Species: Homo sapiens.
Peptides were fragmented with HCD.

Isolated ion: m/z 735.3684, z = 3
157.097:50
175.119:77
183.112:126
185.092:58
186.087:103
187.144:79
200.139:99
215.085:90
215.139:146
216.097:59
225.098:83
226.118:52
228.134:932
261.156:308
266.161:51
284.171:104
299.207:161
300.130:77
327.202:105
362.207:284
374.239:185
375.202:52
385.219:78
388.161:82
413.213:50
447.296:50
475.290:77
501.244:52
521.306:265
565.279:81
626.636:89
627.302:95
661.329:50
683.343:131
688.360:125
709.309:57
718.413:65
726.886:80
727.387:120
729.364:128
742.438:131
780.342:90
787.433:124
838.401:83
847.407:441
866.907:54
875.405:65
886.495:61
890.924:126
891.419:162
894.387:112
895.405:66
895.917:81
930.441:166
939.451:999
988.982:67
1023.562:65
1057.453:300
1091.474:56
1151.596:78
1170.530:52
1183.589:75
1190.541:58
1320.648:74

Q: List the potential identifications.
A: AGVVPSPFEHC[Carbamidomethyl]HVVTTTTHK
Confidence: 0.99

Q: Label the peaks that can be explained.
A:
- y(16)++, 939.45
- b(3)+, 228.13
- y(14)++, 847.41
- y(16)-H2O++, 930.44
- y(15)++ 13C, 891.42
- a(4)+, 299.21
- p-H2O+++, 729.36
- y(15)++, 890.92
- y(6)+, 688.36
- y(7)+, 787.43
- b(4)+, 327.20
- y(2)+, 284.17
- a(3)+, 200.14
- y(14)-H2O++, 838.40
- y(3)+, 385.22
- y(10)+, 1183.59
- y(11)+, 1320.65
- y(17)++, 988.98
- y(9)+, 1023.56
- y(8)+, 886.50
- int(PS), 185.09
- y(2)-H2O+, 266.16
- int(GV), 157.10

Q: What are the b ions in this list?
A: b3 and b4.

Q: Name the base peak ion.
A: The peak at m/z 939.451 is assigned to y(16)++, which represents the last 16 residues (PSPFEHCHVVTTTTHK), charge 2+.

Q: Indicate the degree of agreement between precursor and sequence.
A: Calculation gives m/z 735.3688, hence an error of -0.5 ppm.

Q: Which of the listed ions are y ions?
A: y2, y3, y6, y7, y8, y9, y10, y11, y14, y15, y16 and y17.